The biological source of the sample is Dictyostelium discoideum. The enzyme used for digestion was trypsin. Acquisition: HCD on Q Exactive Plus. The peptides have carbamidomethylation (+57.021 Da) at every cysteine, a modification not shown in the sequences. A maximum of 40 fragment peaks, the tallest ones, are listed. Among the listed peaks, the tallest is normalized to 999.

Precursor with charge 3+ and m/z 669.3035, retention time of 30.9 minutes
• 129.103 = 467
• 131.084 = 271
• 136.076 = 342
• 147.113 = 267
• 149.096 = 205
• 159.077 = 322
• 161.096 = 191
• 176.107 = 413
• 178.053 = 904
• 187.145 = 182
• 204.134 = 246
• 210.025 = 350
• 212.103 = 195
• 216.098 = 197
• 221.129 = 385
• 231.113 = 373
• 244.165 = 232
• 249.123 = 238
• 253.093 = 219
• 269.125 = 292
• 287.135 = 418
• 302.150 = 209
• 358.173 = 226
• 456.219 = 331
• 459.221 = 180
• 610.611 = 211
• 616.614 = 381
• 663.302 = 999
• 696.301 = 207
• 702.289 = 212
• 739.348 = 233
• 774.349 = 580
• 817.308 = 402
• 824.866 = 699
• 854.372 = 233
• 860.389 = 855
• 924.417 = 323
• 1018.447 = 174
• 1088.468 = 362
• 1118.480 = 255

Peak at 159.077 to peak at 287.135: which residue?
The gap comes to 128.058. The residue that fits is glutamine (Q), residue mass 128.059.

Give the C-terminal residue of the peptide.
K, that is, lysine.

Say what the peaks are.
147.113: y1 +K; 204.134: y2 +G; 456.219: y4 +HD; 702.289: y6 +MD; 817.308: y7 +D; 1118.480: y10 +STI; 696.301: y12^2 +LC; 774.349: y14^2 +GV; 824.866: y15^2 +T; 860.389: y16^2 +A; 924.417: y17^2 +Q; 616.614: y17^3; 159.077: b2 +AS; 287.135: b3 +Q; 358.173: b4 +A; 459.221: b5 +T; 129.103: y1-H2O; 269.125: b3-H2O; 131.084: a2; 663.302: p-H2O^3; 216.098: int(SQ); 253.093: int(DH)

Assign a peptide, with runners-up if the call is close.
ASQATGVLCSTIDMDHDGK 99%